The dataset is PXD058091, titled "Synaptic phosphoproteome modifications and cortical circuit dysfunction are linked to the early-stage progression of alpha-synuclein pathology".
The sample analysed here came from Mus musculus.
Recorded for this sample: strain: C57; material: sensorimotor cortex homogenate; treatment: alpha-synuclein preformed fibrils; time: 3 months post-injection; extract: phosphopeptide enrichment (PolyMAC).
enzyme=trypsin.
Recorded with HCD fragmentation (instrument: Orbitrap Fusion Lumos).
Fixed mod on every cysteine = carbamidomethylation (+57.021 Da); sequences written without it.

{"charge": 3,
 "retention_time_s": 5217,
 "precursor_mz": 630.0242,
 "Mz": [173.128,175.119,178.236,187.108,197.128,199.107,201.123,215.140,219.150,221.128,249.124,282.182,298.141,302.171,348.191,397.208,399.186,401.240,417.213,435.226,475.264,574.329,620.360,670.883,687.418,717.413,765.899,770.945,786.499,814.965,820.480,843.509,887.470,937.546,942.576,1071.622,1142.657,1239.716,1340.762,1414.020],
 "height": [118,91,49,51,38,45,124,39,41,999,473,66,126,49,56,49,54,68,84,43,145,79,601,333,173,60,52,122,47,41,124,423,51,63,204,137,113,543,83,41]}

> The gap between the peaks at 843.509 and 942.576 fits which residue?
Observed 99.067, residue mass 99.068, matched to valine (V).

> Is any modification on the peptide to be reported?
No modifications to list.

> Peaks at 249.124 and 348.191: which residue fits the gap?
The gap equals 99.067 and corresponds to valine (V), which has a residue mass of 99.068.

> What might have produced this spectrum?
TFVSITPAEVGVLVGKDR
Confidence: firm

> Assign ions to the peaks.
- a2, 221.13
- y12^2, 620.36
- y12, 1239.72
- b2, 249.12
- y8, 843.51
- y13^2, 670.88
- y9, 942.58
- y6, 687.42
- y4, 475.26
- y10, 1071.62
- PAE internal, 298.14
- y16^2, 820.48
- SI internal, 201.12
- y15^2, 770.95
- SI-CO internal, 173.13
- y11, 1142.66
- y1, 175.12
- b4-H2O, 417.21
- y13, 1340.76
- y5, 574.33
- VSIT internal, 401.24
- b3, 348.19
- VS internal, 187.11
- PAEV internal, 397.21
- SIT internal, 302.17
- TP internal, 199.11
- b4, 435.23
- IT internal, 215.14
- IT-H2O internal, 197.13

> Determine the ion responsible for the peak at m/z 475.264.
What appears at m/z 475.264 is y4, namely the last 4 residues (GKDR), charge 1+.

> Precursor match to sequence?
Against the calculated m/z of 630.0228, the error is +2.2 ppm.

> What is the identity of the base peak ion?
You are looking at a2 at m/z 221.128, which corresponds to the first 2 residues (TF), charge 1+, minus CO.